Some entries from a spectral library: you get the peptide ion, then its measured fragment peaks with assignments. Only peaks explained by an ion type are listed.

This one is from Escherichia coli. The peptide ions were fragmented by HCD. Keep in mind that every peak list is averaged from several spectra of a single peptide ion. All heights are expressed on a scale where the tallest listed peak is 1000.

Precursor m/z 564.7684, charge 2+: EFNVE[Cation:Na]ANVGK
```
101.107;45 = imm K
102.055;276 = a1+
120.081;898 = imm F
129.102;542 = y1-H2O+
130.086;308 = y1-NH3+
147.113;391 = y1+
157.098;41 = VG internal
158.093;87 = AN-CO internal
186.091;103 = AN internal
186.124;214 = y2-H2O+
187.107;92 = y2-NH3+
204.135;414 = y2+
214.119;54 = NV internal
249.124;1000 = a2+
259.108;187 = b2-H2O+
262.118;156 = FN internal
277.119;145 = b2+
303.204;67 = y3+
373.151;227 = b3-H2O+
391.162;88 = b3+
621.294;169 = y6-H2O+
622.279;77 = y6-NH3+
639.308;486 = y6+
641.257;53 = b5+
712.294;47 = b6+
738.376;292 = y7+
798.337;125 = a7+
799.352;45 = a7+ iso1
826.330;296 = b7+
834.414;49 = y8-H2O+
835.392;168 = y8-NH3+
852.419;722 = y8+
999.494;114 = y9+
```
Certainty: firm, 99%

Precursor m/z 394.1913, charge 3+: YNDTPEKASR
```
102.055;48 = imm E
136.076;1000 = imm Y
175.119;113 = y1+
199.108;35 = TP internal
227.103;39 = PE internal
230.077;74 = ND internal
262.151;62 = y2+
333.189;106 = y3+
344.193;280 = y6++
385.712;41 = y7-H2O++
452.230;60 = y8++
461.282;91 = y4+
500.738;105 = y9-NH3++
509.252;129 = y9++
590.326;57 = y5+
687.379;284 = y6+
788.430;29 = y7+
```
Certainty: firm, 99%

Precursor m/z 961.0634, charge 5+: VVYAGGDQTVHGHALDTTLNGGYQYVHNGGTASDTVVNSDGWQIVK
```
110.071;49 = imm H
129.102;191 = y1-H2O+
130.086;260 = y1-NH3+
136.075;623 = imm Y
147.113;452 = y1+
159.091;173 = imm W
171.149;792 = a2+
173.129;81 = TV-CO internal
199.071;106 = DT-H2O internal
199.144;682 = b2+
201.123;100 = TV internal
202.082;109 = NS internal
207.111;73 = YA-CO internal
214.118;136 = VN internal
217.082;50 = DT internal
235.107;52 = YA internal
246.181;283 = y2+
359.266;205 = y3+
362.207;308 = b3+
433.243;112 = b4+
487.323;210 = y4+
514.766;51 = y9-H2O++
564.792;113 = y10-NH3++
673.400;81 = y5+
730.424;417 = y6+
753.363;95 = b15++
810.891;126 = b16++
845.450;357 = y7+
861.397;87 = b17++
861.912;48 = b17++ iso1
902.925;104 = b18-H2O++
903.429;234 = b18-NH3++
968.471;134 = b19++
990.119;84 = b28+++
990.469;85 = b10+
1025.497;146 = b20++
1028.497;105 = y9-H2O+
1029.502;262 = y9-NH3+
1046.522;1000 = y9+
1061.826;85 = b31+++
1082.515;142 = b22++
1085.488;89 = b32+++
1114.499;101 = b33+++
1127.561;51 = b11+
1128.573;291 = y10-NH3+
1145.592;722 = y10+
1152.848;131 = b34+++
1164.043;85 = b23++
1186.542;91 = b35+++
1229.086;112 = y23-H2O++
```
Certainty: firm, 99%